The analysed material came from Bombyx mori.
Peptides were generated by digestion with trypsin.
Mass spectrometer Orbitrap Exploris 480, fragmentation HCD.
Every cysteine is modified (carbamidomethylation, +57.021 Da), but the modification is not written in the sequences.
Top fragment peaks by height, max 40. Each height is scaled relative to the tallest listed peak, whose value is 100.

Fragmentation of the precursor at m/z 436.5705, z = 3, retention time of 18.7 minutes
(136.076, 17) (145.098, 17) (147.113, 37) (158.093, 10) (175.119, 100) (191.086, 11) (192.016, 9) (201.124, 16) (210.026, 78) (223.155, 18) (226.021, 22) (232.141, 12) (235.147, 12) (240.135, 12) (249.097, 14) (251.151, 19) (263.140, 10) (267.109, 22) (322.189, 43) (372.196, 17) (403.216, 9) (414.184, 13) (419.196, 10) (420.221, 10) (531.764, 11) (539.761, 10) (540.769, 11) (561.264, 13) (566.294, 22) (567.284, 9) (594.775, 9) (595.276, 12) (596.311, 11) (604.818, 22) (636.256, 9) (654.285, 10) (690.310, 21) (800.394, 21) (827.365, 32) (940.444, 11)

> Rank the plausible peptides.
1. VKEEQKSANFK	very strong

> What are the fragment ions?
y1 147.11; y4^2 240.14; y7-NH3^2 403.22; y9-H2O^2 531.76; y9^2 540.77; y5 566.29; y10^2 604.82

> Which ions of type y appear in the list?
y1, y4, y5, y9 and y10.

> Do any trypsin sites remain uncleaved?
2: after K2 and K6.

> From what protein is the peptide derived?
Apolipophorins (A0A8R2AHC4), residues 2003 to 2013 (shared; other genes: 3).

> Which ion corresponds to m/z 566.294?
The ion at m/z 566.294 is y5, corresponding to the last 5 residues (SANFK), charge 1+.